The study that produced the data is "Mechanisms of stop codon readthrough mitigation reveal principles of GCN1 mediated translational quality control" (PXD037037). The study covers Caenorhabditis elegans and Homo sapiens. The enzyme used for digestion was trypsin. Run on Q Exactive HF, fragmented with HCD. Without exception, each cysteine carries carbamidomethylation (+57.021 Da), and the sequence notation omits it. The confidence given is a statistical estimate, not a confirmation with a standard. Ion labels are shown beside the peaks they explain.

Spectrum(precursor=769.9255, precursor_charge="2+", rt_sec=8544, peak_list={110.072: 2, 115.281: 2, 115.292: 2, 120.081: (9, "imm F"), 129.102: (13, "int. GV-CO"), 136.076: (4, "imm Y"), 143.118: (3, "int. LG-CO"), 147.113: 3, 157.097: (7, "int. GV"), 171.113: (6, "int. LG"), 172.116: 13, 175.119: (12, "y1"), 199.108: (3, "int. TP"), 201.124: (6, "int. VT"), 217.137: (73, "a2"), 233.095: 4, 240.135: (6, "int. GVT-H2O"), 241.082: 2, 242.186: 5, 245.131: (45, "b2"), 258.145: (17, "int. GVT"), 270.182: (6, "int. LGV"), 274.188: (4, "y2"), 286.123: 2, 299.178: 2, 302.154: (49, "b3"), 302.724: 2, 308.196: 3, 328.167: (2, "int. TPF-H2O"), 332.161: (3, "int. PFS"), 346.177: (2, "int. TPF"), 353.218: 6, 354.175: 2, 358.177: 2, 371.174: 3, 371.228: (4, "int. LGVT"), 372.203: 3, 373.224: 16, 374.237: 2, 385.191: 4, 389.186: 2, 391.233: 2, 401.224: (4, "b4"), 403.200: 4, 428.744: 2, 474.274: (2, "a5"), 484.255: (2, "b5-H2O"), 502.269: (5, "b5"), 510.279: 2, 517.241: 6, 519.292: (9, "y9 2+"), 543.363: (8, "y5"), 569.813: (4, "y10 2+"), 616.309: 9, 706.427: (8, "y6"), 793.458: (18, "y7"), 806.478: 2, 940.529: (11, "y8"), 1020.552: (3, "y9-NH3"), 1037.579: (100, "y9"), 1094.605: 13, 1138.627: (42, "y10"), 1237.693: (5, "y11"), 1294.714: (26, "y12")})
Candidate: MLGVTPFSYGLVVR - 99%
PTMs: none
Molecular formula: C72H115N17O18S
Precursor mass error: +2.5 ppm
Intensity explained: 81%
Backbone bonds with an ion: 10 of 13
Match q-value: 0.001
From protein: Large ribosomal subunit protein uL10 (rplp-0, Q93572)
Location: 177-190
Observed mass: 1537.836 Da
Stretches of unproven order: M1-L2, G10-V12